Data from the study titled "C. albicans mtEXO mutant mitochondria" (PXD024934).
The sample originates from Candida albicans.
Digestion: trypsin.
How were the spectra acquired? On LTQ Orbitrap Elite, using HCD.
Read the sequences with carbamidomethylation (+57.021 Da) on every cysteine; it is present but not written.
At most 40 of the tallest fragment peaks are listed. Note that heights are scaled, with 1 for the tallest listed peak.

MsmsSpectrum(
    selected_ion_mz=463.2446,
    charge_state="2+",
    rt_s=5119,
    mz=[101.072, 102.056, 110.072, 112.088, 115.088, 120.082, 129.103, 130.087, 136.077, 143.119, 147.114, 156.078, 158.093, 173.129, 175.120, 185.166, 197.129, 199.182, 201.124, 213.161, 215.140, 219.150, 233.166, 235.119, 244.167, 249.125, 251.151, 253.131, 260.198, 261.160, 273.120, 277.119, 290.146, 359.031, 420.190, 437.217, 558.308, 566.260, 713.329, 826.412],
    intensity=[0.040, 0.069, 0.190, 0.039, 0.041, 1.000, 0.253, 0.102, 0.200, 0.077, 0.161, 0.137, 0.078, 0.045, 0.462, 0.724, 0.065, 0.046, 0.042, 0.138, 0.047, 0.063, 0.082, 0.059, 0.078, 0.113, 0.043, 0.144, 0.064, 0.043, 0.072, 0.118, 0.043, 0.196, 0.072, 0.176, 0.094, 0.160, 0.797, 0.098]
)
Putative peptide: VIFEFDR (confidence 0.99)
Modified residues: none
Molecular formula: C44H64N10O12
Calculated monoisotopic mass: 924.4705 Da
Precursor error: +4.5 ppm
Intensity explained: 66%
Backbone bonds with an ion: 6 of 6
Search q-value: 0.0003
Protein match: Corticosteroid-binding protein (CBP1, P31225)
Residues: 299-305
Organism: Candida albicans
Neutral mass: 924.475 Da
Peak identities: 102.056: immonium E; 112.088: immonium R-NH3; 120.082: immonium F; 158.093: y1-NH3; 175.120: y1; 185.166: a2; 213.161: b2; 233.166: int IF-CO; 249.125: int FE-CO; 261.160: int IF; 273.120: y2-NH3; 277.119: int FE; 290.146: y2; 420.190: y3-NH3; 437.217: y3; 566.260: y4; 713.329: y5; 826.412: y6